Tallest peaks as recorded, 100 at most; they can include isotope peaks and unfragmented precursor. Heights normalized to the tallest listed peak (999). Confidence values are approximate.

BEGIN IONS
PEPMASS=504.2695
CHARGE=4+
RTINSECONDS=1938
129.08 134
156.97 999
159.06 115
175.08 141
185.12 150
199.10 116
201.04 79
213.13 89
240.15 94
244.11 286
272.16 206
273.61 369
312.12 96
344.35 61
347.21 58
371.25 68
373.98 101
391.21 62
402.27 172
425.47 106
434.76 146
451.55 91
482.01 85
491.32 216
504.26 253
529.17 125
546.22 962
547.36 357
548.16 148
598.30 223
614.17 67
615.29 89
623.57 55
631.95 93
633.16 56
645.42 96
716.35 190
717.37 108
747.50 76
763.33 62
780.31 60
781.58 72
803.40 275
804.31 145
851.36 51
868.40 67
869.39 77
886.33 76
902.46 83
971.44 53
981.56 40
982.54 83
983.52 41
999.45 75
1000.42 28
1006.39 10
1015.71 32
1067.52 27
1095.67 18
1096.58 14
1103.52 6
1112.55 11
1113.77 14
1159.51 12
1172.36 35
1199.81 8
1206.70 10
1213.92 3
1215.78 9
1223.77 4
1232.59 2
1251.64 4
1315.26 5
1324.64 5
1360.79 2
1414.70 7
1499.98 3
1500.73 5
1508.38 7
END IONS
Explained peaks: 175.08 y1, 312.12 y2, 546.22 y4, 273.61 y4^2, 645.42 y5, 716.35 y6, 803.40 y7, 402.27 y7^2, 902.46 y8, 1015.71 y9, 244.11 b2, 615.29 b6, 886.33 b9, 999.45 b10, 1112.55 b11, 529.17 y4-NH3, 868.40 b9-H2O, 869.39 b9-NH3, 434.76 b9-H2O^2, 491.32 b10-H2O^2, 156.97 y2^2 or y1-H2O, 598.30 b6-NH3 or b12-NH3^2, 547.36 y4 iso1, 717.37 y6 iso1, 804.31 y7 iso1, 1000.42 b10 iso1
Call: QDGRGTPSSLLVSAVPHHR
Reliability: high, 99%
Molecular formula: C85H140N30O27 | Monoisotopic mass: 2013.0504 Da | Organism: Mus musculus | Measured neutral mass: 2013.049 Da | Residues whose order the peaks leave open: Q1-D2, G3-T6, P7-S9, P16-H17

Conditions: The sample is from Mus musculus. The study seeks binding partners of the synaptic protein CTNND2 (delta-catenin) in developing synapses. Synaptic membrane fractions from postnatal day 15 mouse brains were immunoprecipitated with an anti-CTNND2 antibody or control rabbit IgG, and the bound proteins were identified by LC-MS/MS. Recorded for this sample: strain: Swiss; material: brain synaptic membrane fraction; time: postnatal day 15. The proteins underwent trypsin digestion. Acquired on Orbitrap Fusion with HCD. Fragment masses are of low resolution, good to about 0.5 m/z.